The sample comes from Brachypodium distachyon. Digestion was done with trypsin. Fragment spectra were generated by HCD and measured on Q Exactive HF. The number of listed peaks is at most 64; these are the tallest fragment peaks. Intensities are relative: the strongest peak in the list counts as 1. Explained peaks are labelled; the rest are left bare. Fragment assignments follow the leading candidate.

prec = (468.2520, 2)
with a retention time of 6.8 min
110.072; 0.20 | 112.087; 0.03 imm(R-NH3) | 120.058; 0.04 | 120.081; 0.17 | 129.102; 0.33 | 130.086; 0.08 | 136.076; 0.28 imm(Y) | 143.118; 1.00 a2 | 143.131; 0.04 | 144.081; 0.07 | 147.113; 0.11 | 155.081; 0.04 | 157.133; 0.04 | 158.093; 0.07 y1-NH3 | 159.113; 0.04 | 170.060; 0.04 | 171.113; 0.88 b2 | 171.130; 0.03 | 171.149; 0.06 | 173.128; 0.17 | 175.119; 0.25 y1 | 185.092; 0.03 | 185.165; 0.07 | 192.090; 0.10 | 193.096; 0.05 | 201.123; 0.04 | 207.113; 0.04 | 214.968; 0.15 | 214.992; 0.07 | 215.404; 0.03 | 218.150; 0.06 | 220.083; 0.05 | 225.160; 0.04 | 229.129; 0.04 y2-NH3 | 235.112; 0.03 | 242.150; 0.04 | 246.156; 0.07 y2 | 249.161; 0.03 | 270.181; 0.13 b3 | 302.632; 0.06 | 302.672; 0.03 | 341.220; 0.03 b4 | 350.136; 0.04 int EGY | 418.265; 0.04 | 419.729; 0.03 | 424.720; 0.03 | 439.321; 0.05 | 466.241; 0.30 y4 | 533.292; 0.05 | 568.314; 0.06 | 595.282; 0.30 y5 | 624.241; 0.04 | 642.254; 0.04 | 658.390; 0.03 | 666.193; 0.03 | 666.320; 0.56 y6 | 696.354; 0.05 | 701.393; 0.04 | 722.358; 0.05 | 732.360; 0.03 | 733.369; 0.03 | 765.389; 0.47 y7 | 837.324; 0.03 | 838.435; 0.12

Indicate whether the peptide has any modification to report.
Modifications to report: none.

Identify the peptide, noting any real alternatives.
AVVAEGYAR
Certainty: firm, 99%

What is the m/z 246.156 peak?
The peak at m/z 246.156 is y2: the last 2 residues (AR), charge 1+.

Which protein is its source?
3-isopropylmalate dehydratase (LOC100844678, I1IC68), residues 156 to 164.

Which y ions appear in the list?
y1, y2, y4, y5, y6 and y7.

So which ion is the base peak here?
m/z 143.118 is assigned as a2, that is, the first 2 residues (AV), charge 1+, minus CO.